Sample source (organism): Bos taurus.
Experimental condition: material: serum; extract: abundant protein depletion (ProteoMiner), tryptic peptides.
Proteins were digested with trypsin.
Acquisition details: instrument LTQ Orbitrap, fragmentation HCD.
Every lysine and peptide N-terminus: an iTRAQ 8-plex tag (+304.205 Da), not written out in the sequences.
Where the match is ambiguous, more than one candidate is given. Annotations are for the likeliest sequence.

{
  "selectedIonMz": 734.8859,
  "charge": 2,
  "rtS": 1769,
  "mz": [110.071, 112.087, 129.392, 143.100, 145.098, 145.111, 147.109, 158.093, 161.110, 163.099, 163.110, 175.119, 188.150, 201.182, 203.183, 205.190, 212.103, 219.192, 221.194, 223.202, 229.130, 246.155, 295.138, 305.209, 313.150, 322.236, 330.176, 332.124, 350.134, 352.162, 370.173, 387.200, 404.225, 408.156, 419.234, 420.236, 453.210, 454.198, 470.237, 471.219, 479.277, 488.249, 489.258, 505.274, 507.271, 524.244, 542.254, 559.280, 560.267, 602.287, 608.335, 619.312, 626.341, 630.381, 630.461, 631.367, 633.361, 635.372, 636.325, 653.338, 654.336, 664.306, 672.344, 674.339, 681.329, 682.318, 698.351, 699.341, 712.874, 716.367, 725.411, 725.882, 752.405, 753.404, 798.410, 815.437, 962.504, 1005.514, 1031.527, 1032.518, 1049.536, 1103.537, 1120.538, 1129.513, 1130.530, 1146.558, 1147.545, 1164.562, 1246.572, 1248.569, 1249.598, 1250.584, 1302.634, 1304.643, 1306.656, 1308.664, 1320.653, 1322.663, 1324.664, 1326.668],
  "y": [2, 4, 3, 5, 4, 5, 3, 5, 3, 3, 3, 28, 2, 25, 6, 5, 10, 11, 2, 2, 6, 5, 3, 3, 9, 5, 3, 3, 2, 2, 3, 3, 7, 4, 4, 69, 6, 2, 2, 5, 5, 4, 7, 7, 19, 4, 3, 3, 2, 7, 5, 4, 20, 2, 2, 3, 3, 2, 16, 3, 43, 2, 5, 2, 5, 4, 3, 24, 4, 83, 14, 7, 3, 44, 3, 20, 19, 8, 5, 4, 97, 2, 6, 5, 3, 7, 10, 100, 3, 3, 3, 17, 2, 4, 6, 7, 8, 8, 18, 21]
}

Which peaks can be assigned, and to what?
175.119 y1 +R; 246.155 y2 +A; 404.225 y4 +GT; 505.274 y5 +T; 619.312 y6 +N; 716.367 y7 +P; 815.437 y8 +V; 962.504 y9 +F; 1049.536 y10 +S; 420.236 b1 +D; 507.271 b2 +S; 654.336 b3 +F; 753.404 b4 +V; 158.093 y1-NH3; 229.130 y2-NH3; 330.176 y3-NH3; 387.200 y4-NH3; 488.249 y5-NH3; 602.287 y6-NH3; 698.351 y7-H2O; 699.341 y7-NH3; 798.410 y8-NH3; 1031.527 y10-H2O; 1032.518 y10-NH3; 489.258 b2-H2O; 636.325 b3-H2O; 479.277 a2; 626.341 a3; 725.411 a4; 725.882 parent-H2O++; 212.103 int(PN); 295.138 int(PNT-H2O); 313.150 int(PNT); 370.173 int(PNTG); 471.219 int(PNTGT); 542.254 int(PNTGTA); 112.087 R-NH3 immonium

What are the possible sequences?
{"DSFVPNTGTAR": 0.99}

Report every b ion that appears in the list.
b1, b2, b3 and b4.

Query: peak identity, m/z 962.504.
m/z 962.504 = y9; the last 9 residues (FVPNTGTAR), charge 1+.

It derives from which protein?
Complement component 5 (C5, A0A0F6QMJ3), residues 1236 to 1246.